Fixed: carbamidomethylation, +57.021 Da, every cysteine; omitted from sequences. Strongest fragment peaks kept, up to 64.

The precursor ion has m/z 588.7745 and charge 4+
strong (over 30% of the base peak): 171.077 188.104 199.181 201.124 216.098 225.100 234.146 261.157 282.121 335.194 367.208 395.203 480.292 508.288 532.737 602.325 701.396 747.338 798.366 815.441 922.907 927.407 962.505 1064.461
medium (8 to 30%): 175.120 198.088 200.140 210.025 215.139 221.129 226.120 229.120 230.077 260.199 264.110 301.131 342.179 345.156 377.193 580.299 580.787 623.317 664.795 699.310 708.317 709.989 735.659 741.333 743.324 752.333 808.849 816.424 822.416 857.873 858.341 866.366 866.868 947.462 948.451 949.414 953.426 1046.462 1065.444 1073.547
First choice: IGSHIIDNSSTYHESDNFTSK, 99%
Marked peaks:
ion	m/z
y2	234.146
internal GSH-H2O	264.110
internal GSH	282.121
y3	335.194
a4	367.208
b4-H2O	377.193
b4	395.203
a5	480.292
b5	508.288
y9++	532.737
y11++	664.795
y12-H2O++	699.310
y12++	708.317
y13-NH3++	743.324
y7	798.366
y14++	808.849
y15++	866.366
y15++ iso1	866.868
y16++	922.907
y8	927.407
y9-H2O	1046.462
y9	1064.461

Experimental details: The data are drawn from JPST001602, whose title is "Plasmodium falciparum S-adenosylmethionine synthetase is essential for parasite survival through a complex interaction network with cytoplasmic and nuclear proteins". The sample: organism: Plasmodium falciparum; strain: NF54; extract: streptavidin pull-down of biotinylated proteins; method: nanoLC-MS/MS Orbitrap Exploris 480 DDA positive mode. Enzyme used for proteolysis: trypsin. The method of fragmentation was HCD.